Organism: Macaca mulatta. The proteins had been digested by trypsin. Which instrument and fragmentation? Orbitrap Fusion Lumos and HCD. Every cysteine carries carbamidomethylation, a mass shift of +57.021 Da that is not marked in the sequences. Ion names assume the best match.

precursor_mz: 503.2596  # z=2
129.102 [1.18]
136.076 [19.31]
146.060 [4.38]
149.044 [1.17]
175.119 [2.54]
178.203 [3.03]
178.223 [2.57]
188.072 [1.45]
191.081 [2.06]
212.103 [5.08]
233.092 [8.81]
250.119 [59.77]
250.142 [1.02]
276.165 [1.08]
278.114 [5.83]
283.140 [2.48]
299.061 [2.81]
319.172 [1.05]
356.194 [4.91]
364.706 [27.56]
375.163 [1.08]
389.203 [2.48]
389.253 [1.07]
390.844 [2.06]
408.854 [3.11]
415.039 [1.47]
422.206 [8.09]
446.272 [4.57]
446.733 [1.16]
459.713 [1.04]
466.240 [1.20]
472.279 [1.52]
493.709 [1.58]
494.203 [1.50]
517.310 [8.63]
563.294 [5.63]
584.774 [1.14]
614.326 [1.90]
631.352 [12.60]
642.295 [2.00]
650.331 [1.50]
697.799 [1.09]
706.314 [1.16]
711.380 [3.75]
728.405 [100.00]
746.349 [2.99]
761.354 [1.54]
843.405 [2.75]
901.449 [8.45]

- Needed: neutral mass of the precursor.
  1004.505 Da, which is the difference m/z − 1.00728 multiplied by 2.

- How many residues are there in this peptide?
  It contains 9 residues.

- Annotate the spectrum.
  175.12 y1, 276.17 y2, 389.25 y3, 446.27 y4, 517.31 y5, 631.35 y6, 728.41 y7, 364.71 y7^2+, 278.11 b2, 375.16 b3, 614.33 y6-NH3, 711.38 y7-NH3, 356.19 y7-NH3^2+, 250.12 a2, 212.10 int(PN), 283.14 int(PNA), 136.08 imm Y

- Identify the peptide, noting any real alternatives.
  NYPNAGLTR
Est. probability: 99%

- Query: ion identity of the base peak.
  The m/z 728.405 peak is y7, meaning the last 7 residues (PNAGLTR), charge 1+.

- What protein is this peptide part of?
  Apolipoprotein(a) (LPA, P14417), residues 544 to 552 (other genes whose proteins hold it: 1).

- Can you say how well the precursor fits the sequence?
  theoretical_mz=503.2592; error=+0.7 ppm.